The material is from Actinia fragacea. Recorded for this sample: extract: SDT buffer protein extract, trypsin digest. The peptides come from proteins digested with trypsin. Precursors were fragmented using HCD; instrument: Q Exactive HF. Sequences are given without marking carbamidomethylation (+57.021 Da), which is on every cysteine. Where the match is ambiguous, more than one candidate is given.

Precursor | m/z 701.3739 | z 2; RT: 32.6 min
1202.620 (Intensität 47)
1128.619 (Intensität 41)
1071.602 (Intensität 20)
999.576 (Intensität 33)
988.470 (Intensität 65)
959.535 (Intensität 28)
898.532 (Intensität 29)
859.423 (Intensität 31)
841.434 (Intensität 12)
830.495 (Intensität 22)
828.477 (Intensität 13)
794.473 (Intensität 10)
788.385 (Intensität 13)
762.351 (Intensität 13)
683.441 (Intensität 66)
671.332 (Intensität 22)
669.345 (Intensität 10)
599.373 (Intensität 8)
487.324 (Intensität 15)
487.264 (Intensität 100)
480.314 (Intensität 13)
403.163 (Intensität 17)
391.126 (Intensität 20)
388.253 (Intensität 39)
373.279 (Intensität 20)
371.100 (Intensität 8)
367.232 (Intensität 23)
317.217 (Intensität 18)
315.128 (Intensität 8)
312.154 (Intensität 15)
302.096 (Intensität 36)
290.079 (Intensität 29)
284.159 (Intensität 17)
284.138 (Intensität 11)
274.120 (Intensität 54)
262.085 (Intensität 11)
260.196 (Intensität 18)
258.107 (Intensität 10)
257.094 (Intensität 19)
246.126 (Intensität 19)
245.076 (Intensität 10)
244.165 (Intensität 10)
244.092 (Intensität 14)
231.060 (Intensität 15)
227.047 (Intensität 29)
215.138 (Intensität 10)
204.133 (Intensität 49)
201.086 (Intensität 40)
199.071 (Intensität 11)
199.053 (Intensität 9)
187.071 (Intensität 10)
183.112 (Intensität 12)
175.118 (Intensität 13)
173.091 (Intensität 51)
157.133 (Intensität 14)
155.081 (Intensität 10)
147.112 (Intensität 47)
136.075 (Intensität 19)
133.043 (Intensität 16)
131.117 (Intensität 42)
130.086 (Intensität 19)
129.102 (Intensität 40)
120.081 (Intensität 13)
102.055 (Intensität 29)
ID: ICETSQPVVAIGK, probability 99%
Modified residues: only the fixed ones
Theoretical neutral mass: 1400.7334 Da
Precursor error: -0.1 ppm
Intensity explained: 39%
Bonds covered: 9 of 12
Observed mass: 1400.733 Da
Fragment ions: [(102.055, "imm E"), (129.102, "y1-H2O+"), (130.086, "y1-NH3+"), (133.043, "imm C(cam)"), (147.112, "y1+"), (204.133, "y2+"), (246.126, "a2+"), (274.120, "b2+"), (317.217, "y3+"), (367.232, "PVVA internal"), (388.253, "y4+"), (391.126, "CET internal"), (403.163, "b3+"), (480.314, "PVVAI internal"), (487.324, "y5+"), (683.441, "y7+"), (794.473, "y8-NH3+"), (898.532, "y9+"), (999.576, "y10+"), (1128.619, "y11+")]
Probably mixed in: AEGGEEENTILIK, 2+, precursor 701.85. Ions: b2+ 201.086, b3+ 258.107, y2+ 260.196, b4+ 315.128, y3+ 373.279, y7+ 830.495, y8+ 959.535, y11+ 1202.620